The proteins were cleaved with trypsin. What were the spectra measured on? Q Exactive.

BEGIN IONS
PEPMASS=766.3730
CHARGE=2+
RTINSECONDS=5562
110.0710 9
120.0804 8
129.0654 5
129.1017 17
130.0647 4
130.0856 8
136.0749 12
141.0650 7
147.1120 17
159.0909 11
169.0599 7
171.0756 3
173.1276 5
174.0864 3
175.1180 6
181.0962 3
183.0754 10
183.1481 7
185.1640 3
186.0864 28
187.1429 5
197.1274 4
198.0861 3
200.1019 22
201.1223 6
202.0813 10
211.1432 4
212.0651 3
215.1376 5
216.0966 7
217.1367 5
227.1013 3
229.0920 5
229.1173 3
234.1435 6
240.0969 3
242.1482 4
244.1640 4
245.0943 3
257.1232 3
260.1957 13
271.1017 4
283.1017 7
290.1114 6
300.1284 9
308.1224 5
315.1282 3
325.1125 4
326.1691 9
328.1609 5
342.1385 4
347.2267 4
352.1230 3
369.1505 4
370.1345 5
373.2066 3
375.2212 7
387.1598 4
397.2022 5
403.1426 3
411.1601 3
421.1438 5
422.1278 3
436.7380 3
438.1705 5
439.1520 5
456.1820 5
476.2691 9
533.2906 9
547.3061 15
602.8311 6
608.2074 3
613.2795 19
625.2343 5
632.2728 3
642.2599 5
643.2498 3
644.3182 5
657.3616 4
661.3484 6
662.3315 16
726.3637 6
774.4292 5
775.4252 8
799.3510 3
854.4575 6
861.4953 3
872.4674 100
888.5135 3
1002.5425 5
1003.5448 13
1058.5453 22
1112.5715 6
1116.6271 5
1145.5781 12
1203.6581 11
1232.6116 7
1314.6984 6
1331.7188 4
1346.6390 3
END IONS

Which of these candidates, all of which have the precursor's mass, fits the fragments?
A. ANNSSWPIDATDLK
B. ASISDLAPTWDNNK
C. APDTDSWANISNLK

A, sequence ANNSSWPIDATDLK.

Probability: 0.99
Peak annotations:
y1+ 147.1120
y2+ 260.1957
y3+ 375.2212
y4+ 476.2691
y5+ 547.3061
y6+ 662.3315
y8+ 872.4674
y8++ 436.7380
y9+ 1058.5453
y10+ 1145.5781
y11+ 1232.6116
b2+ 186.0864
b3+ 300.1284
b4+ 387.1598
y1-H2O+ 129.1017
y1-NH3+ 130.0856
y6-H2O+ 644.3182
y8-H2O+ 854.4575
b2-NH3+ 169.0599
b3-NH3+ 283.1017
b4-H2O+ 369.1505
b4-NH3+ 370.1345
b5-H2O+ 456.1820
b6-H2O+ 642.2599
b6-NH3+ 643.2498
internal NS-CO 174.0864
internal PI-CO 183.1481
internal ID-CO 201.1223
internal NS 202.0813
internal PI 211.1432
internal NN 229.0920
internal ID 229.1173
internal PID 326.1691
internal DATD 403.1426
internal PIDATD 613.2795
Imm-W 159.0909
Looks chimeric with: AQQSLDLIQGELSK, charge 2, m/z 765.41; its peaks: b2+ 200.1019, y2+ 234.1435, b3+ 328.1609, y3+ 347.2267, y5+ 533.2906, y6+ 661.3484, y7+ 774.4292, y9+ 1002.5425